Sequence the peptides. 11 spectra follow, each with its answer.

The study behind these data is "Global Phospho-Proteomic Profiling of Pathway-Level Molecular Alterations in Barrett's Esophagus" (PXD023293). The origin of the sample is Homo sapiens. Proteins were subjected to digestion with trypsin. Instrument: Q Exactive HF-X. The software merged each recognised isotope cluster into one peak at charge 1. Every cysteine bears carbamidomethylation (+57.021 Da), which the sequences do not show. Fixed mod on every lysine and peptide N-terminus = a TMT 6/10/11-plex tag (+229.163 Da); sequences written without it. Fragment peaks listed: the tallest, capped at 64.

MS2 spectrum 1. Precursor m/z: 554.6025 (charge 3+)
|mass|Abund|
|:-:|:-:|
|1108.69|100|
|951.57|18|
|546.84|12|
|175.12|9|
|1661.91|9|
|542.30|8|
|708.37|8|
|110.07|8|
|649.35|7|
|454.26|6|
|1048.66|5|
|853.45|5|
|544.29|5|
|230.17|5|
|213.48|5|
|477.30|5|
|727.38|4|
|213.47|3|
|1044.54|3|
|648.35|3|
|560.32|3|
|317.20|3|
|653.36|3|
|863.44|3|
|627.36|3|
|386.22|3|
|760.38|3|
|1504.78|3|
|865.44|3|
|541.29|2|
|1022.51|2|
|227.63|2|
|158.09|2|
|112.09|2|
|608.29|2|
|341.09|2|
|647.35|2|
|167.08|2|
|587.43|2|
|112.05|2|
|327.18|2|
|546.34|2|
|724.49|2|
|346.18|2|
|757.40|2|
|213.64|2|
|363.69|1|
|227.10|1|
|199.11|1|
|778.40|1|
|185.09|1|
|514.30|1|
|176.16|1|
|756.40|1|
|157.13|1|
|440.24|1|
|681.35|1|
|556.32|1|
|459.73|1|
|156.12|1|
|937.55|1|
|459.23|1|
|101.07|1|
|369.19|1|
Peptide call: SM(ox)SGHPEAAQM(ox)VR (confidence 90%)
Bonds covered: 5 of 12; Taxon: Homo sapiens
Interpreted peaks:
101.07 Q immonium
110.07 H immonium
112.09 R-17 immonium
158.09 y1-17
175.12 y1
230.17 tag ion
317.20 b1
346.18 y6^2
459.23 y8^2
459.73 y8^2 13C
544.29 b4-64
556.32 y5-64
608.29 b4
627.36 y6-64
681.35 b5-64
756.40 y7-64
778.40 b6-64
853.45 y8-64

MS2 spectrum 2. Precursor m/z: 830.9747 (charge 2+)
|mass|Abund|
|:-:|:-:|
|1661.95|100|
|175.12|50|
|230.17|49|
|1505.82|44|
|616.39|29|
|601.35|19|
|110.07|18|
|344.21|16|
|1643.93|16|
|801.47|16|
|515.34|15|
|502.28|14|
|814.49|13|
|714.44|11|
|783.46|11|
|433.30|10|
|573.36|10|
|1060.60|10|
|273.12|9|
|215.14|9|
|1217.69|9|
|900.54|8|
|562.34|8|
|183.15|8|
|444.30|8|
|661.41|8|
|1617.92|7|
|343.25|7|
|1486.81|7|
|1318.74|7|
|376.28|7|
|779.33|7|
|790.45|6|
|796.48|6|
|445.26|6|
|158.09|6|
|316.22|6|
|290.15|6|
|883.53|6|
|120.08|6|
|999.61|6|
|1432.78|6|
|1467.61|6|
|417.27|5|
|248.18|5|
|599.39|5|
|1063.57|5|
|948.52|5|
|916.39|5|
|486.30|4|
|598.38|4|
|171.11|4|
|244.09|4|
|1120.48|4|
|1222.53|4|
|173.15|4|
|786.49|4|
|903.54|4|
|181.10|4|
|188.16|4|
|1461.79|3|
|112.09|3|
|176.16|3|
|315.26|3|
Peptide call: NTGVISVVTTGLDR (confidence 99%)
Bonds covered: 10 of 13; Taxon: Homo sapiens
Interpreted peaks:
112.09 R-17 immonium
158.09 y1-17
175.12 y1
230.17 tag ion
273.12 y2-17
290.15 y2
316.22 a1
344.21 b1
417.27 a2
445.26 b2
502.28 b3
573.36 a4
601.35 b4
714.44 b5
783.46 b6-18
801.47 b6
900.54 b7
999.61 b8
1060.60 y10

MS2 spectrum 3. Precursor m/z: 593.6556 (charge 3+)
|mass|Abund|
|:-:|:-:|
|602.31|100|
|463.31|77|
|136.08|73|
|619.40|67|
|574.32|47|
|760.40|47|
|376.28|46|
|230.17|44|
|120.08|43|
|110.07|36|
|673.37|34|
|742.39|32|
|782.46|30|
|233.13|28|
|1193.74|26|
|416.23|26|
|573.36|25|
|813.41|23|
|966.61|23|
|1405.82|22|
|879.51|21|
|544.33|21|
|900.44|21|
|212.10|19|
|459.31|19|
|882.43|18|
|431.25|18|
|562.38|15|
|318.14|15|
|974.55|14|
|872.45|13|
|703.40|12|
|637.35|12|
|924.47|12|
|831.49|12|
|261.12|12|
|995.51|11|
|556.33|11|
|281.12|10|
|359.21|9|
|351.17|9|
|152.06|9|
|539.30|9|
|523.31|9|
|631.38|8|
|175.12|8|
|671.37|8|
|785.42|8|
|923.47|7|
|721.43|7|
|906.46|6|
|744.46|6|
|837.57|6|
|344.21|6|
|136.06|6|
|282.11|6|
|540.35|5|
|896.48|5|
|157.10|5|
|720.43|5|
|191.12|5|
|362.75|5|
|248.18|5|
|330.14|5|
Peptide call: EGWPNSPYGVSK (confidence 99%)
Bonds covered: 10 of 11; Taxon: Homo sapiens
Interpreted peaks:
136.08 Y immonium
157.10 int GV
212.10 int PN
230.17 tag ion
233.13 int PY-28
261.12 int PY
318.14 int PYG
359.21 b1
376.28 y1
416.23 b2
463.31 y2
562.38 y3
574.32 a3
602.31 b3
619.40 y4
782.46 y5
785.42 a5
813.41 b5
872.45 a6
879.51 y6
882.43 b6-18
900.44 b6

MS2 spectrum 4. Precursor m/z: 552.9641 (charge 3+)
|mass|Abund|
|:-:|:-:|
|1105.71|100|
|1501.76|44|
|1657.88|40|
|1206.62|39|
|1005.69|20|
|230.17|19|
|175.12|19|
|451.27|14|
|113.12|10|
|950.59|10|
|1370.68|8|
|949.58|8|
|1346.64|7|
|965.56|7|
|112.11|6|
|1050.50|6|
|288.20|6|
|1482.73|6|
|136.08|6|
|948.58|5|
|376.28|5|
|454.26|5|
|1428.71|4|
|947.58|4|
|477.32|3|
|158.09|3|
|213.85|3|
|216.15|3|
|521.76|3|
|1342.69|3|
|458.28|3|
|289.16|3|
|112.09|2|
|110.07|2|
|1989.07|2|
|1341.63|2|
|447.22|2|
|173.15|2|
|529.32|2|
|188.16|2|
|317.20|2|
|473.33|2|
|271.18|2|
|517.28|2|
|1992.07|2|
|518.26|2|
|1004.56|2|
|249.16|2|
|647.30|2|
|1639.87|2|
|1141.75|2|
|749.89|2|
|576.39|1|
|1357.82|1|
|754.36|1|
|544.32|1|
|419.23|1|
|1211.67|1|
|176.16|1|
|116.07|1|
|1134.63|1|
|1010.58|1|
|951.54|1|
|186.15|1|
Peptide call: GCAEKSDYIR (confidence 99%)
Bonds covered: 8 of 9; Taxon: Homo sapiens
Interpreted peaks:
112.09 R-17 immonium
136.08 Y immonium
158.09 y1-17
175.12 y1
230.17 tag ion
271.18 y2-17
288.20 y2
419.23 a2
447.22 b2
451.27 y3
518.26 b3
647.30 b4
1004.56 b5
1010.58 y6
1206.62 b7
1370.68 y9

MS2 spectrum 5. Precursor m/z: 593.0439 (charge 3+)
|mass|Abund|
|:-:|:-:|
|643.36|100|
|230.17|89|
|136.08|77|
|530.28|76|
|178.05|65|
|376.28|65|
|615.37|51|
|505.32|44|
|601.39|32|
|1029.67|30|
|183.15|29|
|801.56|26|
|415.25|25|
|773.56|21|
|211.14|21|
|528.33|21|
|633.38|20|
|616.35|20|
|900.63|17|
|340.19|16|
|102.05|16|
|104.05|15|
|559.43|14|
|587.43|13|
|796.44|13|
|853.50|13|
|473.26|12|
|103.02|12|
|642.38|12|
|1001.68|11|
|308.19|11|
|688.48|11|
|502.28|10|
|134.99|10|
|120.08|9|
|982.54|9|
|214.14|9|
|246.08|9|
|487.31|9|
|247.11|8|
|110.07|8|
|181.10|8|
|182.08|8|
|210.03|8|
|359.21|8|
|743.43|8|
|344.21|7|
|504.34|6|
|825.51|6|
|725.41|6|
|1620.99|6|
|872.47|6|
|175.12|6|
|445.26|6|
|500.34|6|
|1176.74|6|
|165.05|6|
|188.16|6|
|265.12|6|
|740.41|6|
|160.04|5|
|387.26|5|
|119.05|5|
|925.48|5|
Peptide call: KTLVEFPQK (confidence 99%)
Bonds covered: 8 of 8; Taxon: Homo sapiens
Interpreted peaks:
102.05 E immonium
120.08 F immonium
230.17 tag ion
376.28 y1
487.31 y2-17
504.34 y2
559.43 a1
587.43 b1
601.39 y3
688.48 b2
773.56 a3
801.56 b3
900.63 b4
1001.68 a5
1029.67 b5
1176.74 b6

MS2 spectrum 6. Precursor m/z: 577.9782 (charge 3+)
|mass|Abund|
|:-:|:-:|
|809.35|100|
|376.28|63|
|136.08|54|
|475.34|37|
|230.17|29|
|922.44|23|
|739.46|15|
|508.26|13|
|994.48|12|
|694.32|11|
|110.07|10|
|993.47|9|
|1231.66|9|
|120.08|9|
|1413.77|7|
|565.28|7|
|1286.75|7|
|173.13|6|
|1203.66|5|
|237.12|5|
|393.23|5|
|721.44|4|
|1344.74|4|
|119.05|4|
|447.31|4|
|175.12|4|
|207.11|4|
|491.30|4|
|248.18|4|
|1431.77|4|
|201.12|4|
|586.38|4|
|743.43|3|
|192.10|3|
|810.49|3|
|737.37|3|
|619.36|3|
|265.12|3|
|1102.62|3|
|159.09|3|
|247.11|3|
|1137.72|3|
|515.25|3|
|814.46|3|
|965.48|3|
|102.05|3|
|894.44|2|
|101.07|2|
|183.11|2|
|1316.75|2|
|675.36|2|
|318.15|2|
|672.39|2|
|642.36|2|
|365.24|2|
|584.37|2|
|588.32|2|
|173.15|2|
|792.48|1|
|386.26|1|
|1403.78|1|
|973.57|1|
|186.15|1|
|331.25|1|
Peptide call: YDGEDLAYTVK (confidence 99%)
Bonds covered: 9 of 10; Taxon: Homo sapiens
Interpreted peaks:
102.05 E immonium
136.08 Y immonium
173.13 int TV-28
183.11 int TV-18
201.12 int TV
230.17 tag ion
237.12 int YT-28
247.11 int YT-18
265.12 int YT
365.24 a1
376.28 y1
393.23 b1
475.34 y2
508.26 b2
565.28 b3
694.32 b4
721.44 y4-18
739.46 y4
792.48 y5-18
809.35 b5
810.49 y5
894.44 a6
922.44 b6
965.48 a7
993.47 b7
994.48 b7 13C

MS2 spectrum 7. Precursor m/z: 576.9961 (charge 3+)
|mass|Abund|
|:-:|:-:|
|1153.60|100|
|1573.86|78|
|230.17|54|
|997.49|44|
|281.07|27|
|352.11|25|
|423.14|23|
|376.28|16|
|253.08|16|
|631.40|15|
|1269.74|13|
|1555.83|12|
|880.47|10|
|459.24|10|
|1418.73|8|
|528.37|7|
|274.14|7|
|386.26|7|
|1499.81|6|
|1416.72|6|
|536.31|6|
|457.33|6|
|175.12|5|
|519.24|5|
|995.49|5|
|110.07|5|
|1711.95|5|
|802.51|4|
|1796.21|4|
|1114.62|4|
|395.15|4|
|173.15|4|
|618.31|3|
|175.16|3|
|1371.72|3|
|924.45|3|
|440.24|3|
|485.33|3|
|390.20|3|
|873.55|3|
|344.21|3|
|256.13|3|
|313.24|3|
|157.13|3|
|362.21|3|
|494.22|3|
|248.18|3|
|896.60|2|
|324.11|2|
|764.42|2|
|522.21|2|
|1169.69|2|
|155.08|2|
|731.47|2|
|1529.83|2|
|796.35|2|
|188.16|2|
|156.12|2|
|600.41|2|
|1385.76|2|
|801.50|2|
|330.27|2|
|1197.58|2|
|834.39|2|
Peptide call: NDTSGEYKK (confidence 90%)
Bonds covered: 5 of 8; Taxon: Homo sapiens
Interpreted peaks:
230.17 tag ion
344.21 b1
376.28 y1
459.24 b2
896.60 y3
1169.69 y6
1385.76 y8

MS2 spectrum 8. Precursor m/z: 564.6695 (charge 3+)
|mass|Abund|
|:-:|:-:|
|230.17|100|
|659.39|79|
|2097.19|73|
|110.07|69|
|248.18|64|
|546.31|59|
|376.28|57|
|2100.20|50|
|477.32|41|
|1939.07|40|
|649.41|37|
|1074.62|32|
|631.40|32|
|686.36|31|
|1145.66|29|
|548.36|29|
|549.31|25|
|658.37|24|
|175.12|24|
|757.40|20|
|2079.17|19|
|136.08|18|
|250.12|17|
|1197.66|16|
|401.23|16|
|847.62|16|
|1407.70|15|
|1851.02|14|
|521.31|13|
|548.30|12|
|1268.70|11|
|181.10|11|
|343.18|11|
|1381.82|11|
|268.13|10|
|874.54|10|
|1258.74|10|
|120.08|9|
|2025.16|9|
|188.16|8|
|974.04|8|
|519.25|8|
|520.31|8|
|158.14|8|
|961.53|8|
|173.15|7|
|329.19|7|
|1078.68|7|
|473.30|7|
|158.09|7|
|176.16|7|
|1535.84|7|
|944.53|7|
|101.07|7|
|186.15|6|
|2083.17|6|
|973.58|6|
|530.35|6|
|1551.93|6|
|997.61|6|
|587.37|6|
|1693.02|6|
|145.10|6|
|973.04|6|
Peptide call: TTNLPTSVTATK (confidence 99%)
Bonds covered: 7 of 11; Taxon: Homo sapiens
Interpreted peaks:
230.17 tag ion
376.28 y1
477.32 y2
530.35 y3-18
546.31 b3
548.36 y3
631.40 y4-18
649.41 y4
659.39 b4
944.53 b7
1197.66 b10-18

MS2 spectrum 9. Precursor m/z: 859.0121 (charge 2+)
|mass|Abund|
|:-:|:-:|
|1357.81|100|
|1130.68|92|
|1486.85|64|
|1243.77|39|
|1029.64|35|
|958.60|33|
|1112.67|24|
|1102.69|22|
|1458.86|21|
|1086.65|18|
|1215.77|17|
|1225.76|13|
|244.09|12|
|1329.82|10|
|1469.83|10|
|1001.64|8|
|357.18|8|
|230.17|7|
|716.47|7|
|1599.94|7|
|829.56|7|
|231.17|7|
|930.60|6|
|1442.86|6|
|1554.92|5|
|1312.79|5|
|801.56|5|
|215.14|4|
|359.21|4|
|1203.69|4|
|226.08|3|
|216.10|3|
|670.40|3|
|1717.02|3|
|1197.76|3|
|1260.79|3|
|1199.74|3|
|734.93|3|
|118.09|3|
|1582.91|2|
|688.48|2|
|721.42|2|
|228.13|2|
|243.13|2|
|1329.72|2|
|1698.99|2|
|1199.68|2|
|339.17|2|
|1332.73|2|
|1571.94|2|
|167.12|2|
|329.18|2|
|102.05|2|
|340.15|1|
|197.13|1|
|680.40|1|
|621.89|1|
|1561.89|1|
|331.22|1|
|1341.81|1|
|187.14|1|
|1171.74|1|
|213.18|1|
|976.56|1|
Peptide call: EKLEATINELV (confidence 99%)
Bonds covered: 10 of 10; Taxon: Homo sapiens
Interpreted peaks:
102.05 E immonium
118.09 y1
187.14 int TI-28
197.13 int TI-18
215.14 int TI
216.10 int NE-28
226.08 int NE-18
228.13 int IN
230.17 tag ion
231.17 y2
243.13 int LE
244.09 int NE
329.18 int TIN
331.22 a1
339.17 int INE-18
357.18 int INE
359.21 b1
670.40 b8-18^2
688.48 a2
716.47 b2
734.93 b9-18^2
801.56 a3
829.56 b3
930.60 a4
958.60 b4
1001.64 a5
1029.64 b5
1102.69 a6
1112.67 b6-18
1130.68 b6
1215.77 a7
1225.76 b7-18
1243.77 b7
1329.82 a8
1357.81 b8
1458.86 a9
1469.83 b9-17
1486.85 b9
1571.94 a10
1582.91 b10-17
1599.94 b10
1717.02 prec

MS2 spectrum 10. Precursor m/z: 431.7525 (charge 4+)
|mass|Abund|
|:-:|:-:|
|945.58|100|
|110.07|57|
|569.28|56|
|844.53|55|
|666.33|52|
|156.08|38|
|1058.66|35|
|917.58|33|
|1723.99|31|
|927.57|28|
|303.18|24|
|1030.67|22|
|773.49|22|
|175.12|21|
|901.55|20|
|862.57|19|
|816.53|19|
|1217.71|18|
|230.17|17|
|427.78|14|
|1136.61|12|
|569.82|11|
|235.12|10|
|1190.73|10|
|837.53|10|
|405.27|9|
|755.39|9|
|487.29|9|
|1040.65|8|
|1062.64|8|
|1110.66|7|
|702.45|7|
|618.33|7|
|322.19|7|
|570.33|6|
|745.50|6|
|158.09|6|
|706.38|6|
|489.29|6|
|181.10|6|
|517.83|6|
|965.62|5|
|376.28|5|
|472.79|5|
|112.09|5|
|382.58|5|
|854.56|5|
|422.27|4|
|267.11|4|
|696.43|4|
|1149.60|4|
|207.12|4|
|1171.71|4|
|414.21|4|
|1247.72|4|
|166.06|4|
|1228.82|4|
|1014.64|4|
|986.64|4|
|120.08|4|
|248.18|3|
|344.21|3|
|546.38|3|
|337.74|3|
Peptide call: DKAATLPHEQR (confidence 99%)
Bonds covered: 8 of 10; Taxon: Homo sapiens
Interpreted peaks:
110.07 H immonium
112.09 R-17 immonium
158.09 y1-17
175.12 y1
207.12 int PH-28
230.17 tag ion
235.12 int PH
267.11 int HE
303.18 y2
414.21 y3-18
569.28 y4
666.33 y5
702.45 b2
745.50 a3
773.49 b3
816.53 a4
844.53 b4
917.58 a5
927.57 b5-18
945.58 b5
1030.67 a6
1040.65 b6-18
1058.66 b6
1723.99 prec

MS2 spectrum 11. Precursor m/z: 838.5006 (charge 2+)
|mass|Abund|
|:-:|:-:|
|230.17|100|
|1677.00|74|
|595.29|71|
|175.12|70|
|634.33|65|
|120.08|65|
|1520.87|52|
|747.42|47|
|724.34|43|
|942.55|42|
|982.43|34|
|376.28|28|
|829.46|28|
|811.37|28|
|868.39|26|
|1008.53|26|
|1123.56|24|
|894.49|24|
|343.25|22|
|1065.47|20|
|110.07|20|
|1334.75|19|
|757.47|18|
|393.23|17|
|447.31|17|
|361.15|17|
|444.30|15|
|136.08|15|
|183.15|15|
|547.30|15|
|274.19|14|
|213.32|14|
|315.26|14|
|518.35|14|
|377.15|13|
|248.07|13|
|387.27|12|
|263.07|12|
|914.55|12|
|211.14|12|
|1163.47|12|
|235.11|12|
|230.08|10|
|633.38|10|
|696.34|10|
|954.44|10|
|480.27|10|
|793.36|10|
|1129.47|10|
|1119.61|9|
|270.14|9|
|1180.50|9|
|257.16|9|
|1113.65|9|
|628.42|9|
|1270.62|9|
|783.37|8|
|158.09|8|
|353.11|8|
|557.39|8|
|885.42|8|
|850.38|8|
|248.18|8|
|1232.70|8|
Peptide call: LTLAELNQILYR (confidence 90%)
Bonds covered: 6 of 11; Taxon: Homo sapiens
Interpreted peaks:
136.08 Y immonium
158.09 y1-17
175.12 y1
230.17 tag ion
315.26 a1
343.25 b1
444.30 b2
557.39 b3
628.42 b4
757.47 b5
1119.61 y9
1232.70 y10